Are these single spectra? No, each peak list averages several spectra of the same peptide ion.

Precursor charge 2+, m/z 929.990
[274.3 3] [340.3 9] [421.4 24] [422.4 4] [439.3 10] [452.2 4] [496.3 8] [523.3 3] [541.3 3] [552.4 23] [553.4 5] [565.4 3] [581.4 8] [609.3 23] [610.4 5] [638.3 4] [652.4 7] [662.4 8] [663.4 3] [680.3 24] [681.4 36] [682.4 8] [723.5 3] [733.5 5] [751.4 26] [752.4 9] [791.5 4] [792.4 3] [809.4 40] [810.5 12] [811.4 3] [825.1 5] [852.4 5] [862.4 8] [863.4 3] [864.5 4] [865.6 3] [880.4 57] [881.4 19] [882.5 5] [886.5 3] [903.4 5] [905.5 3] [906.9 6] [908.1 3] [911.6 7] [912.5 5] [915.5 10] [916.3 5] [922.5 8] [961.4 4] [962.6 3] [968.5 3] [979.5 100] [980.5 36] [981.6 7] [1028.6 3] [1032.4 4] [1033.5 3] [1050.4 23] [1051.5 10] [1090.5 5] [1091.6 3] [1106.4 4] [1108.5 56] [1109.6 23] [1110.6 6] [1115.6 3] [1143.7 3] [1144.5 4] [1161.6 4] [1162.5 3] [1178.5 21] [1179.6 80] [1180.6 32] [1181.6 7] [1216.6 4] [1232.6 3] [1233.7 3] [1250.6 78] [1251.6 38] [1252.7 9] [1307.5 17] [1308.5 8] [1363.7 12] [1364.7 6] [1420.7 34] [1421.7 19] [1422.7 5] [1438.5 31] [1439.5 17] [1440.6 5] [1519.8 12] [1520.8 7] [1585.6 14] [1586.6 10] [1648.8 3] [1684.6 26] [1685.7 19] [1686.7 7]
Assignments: 274.3 -> y2 +VR, 552.4 -> y4 +MF, 681.4 -> y5 +E, 809.4 -> y6 +Q, 922.5 -> y7 +L, 979.5 -> y8 +G, 1108.5 -> y9 +E, 1179.6 -> y10 +A, 1250.6 -> y11 +A, 1363.7 -> y12 +I, 1420.7 -> y13 +G, 1519.8 -> y14 +V, 1648.8 -> y15 +E, 825.1 -> y15²⁺, 340.3 -> b3 +PIE, 439.3 -> b4 +V, 496.3 -> b5 +G, 609.3 -> b6 +I, 680.3 -> b7 +A, 751.4 -> b8 +A, 880.4 -> b9 +E, 1050.4 -> b11 +GL, 1178.5 -> b12 +Q, 1307.5 -> b13 +E, 1438.5 -> b14 +M, 1585.6 -> b15 +F, 1684.6 -> b16 +V, 905.5 -> y7-NH3, 961.4 -> y8-H2O, 1090.5 -> y9-H2O, 1232.6 -> y11-H2O, 662.4 -> b7-H2O, 733.5 -> b8-H2O, 862.4 -> b9-H2O, 1032.4 -> b11-H2O, 652.4 -> a7, 723.5 -> a8, 852.4 -> a9, 421.4 -> y3 or b4-H2O, 581.4 -> a6 or y10-H2O²⁺, 553.4 -> y4+i, 610.4 -> b6+i, 663.4 -> b7-H2O+i, 682.4 -> y5+i, 752.4 -> b8+i, 810.5 -> y6+i, 863.4 -> b9-H2O+i, 881.4 -> b9+i, 980.5 -> y8+i, 1033.5 -> b11-H2O+i, 1051.5 -> b11+i, 1109.6 -> y9+i, 1180.6 -> y10+i, 1251.6 -> y11+i, 1308.5 -> b13+i, 1364.7 -> y12+i, 1439.5 -> b14+i, 1520.8 -> y14+i, 1586.6 -> b15+i, 1685.7 -> b16+i
Best match: PIEVGIAAEGLQEMFVR, confident, 99%
PTMs: none
Monoisotopic mass: 1857.9659 Da
Cleavages seen: 15 of 16
Stretches of unproven order: P1-I2

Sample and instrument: The sample material stems from Gallus gallus. Dissociation method: CID. Fragment masses are of low resolution, good to about 0.5 m/z.